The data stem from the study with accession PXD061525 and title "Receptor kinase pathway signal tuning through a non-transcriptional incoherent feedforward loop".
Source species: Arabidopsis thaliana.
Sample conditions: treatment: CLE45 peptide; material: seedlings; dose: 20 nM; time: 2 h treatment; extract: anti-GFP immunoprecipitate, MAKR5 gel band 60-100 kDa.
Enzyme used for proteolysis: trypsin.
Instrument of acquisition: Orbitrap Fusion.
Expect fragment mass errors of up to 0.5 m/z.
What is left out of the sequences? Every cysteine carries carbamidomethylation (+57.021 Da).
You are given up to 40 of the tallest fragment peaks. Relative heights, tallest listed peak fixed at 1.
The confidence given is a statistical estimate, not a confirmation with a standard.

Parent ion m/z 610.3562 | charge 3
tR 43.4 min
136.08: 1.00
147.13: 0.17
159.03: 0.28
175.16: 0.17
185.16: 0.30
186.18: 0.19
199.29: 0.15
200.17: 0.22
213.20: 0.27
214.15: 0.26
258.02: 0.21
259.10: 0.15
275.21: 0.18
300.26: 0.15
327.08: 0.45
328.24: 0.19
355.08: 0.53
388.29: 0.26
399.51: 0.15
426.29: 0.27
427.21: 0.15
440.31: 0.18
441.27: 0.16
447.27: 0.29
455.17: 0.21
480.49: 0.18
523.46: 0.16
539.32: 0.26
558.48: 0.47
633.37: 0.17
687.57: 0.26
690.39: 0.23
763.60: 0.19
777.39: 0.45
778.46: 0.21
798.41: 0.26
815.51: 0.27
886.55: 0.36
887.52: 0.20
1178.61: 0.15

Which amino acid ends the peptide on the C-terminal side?
Lysine (K).

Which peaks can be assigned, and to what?
  136.08 imm(Y)
  147.13 y1
  185.16 a2
  213.20 b2
  275.21 y2
  327.08 b3 or b6 2+
  388.29 y3
  426.29 b4
  539.32 b5
  558.48 y5
  687.57 y6
  798.41 y7-NH3
  815.51 y7
  886.55 y8
  887.52 y8 iso1

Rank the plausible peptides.
IVNVLIGAYAQEGLIQK (0.99)

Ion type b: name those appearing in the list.
b2, b4 and b5.

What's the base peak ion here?
The ion imm(Y) gives the peak at m/z 136.08; it corresponds to the immonium ion of tyrosine.